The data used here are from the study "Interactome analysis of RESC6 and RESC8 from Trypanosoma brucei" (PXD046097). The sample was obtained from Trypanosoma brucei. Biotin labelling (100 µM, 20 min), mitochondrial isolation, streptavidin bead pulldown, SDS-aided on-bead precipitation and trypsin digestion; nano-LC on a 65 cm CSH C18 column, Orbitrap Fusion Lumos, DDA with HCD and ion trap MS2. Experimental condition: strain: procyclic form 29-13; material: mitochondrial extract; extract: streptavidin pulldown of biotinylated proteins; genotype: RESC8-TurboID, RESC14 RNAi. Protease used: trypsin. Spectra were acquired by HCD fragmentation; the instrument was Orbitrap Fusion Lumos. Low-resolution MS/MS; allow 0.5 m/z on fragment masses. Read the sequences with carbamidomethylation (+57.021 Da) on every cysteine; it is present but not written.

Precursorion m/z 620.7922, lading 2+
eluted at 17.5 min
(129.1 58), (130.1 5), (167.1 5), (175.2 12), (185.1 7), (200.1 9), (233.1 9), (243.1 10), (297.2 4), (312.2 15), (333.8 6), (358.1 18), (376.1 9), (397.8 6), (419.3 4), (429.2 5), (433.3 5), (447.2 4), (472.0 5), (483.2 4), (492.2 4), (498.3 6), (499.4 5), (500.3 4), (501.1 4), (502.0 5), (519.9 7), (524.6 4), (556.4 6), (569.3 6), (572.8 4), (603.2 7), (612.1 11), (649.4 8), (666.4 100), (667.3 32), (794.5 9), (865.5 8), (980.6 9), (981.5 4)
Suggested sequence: EMDAKPAGEHR
Est. probability: 99%
Mods: none | Molecular formula: C50H81N17O18S | Monoisotopic mass: 1239.5666 Da | Share of listed intensity explained: 69% | Backbone bonds with an ion: 9 of 10 | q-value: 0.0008 | Protein: RIIa domain-containing protein (Tb09.211.2250, Q38DT2) | Position in protein: 56-66 | Protein's organism: Trypanosoma brucei | Precursor neutral mass: 1239.570 Da | Residues the ladder does not order: G8-E9
Interpreted peaks:
175.2 → y1+
312.2 → y2+
498.3 → y4+
569.3 → y5+
666.4 → y6+
333.8 → y6++
794.5 → y7+
397.8 → y7++
865.5 → y8+
433.3 → y8++
980.6 → y9+
556.4 → y10++
376.1 → b3+
447.2 → b4+
649.4 → y6-NH3+
243.1 → b2-H2O+
358.1 → b3-H2O+
429.2 → b4-H2O+
233.1 → a2+
419.3 → a4+
612.1 → precursor-H2O++
667.3 → y6+ iso1
981.5 → y9+ iso1